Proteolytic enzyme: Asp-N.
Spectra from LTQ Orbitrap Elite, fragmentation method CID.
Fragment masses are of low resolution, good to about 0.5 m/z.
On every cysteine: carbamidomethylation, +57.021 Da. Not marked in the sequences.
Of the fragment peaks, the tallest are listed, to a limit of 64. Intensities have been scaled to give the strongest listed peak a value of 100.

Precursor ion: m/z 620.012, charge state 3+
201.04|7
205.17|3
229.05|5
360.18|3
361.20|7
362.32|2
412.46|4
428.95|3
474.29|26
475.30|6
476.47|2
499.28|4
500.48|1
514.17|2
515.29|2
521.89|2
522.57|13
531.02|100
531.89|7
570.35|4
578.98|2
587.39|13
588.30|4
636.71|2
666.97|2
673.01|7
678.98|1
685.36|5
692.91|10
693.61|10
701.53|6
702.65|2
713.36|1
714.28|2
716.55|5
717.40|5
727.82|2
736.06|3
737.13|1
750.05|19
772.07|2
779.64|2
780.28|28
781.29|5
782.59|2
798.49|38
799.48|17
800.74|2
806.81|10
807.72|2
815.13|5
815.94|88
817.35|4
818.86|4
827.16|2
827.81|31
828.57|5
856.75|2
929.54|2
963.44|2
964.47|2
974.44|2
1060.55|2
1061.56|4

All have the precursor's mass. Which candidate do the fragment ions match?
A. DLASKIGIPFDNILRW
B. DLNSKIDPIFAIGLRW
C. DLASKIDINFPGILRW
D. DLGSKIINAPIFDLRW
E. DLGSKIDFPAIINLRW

A, peptide DLASKIGIPFDNILRW.

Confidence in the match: confident
Peaks accounted for: a2 201.04, y1 205.17, b2 229.05, y2 361.20, y2 iso1 362.32, y3 474.29, y3 iso1 475.30, y8 2+ 531.02, y4 587.39, y4 iso1 588.30, b7 685.36, b13 2+ 692.91, y5 701.53, y5 iso1 702.65, y13 2+ 780.28, b8 798.49, b8 iso1 799.48, y14-H2O 2+ or y14-NH3 2+ 806.81, y14 2+ 815.94, b15 2+ 827.81, y8 1060.55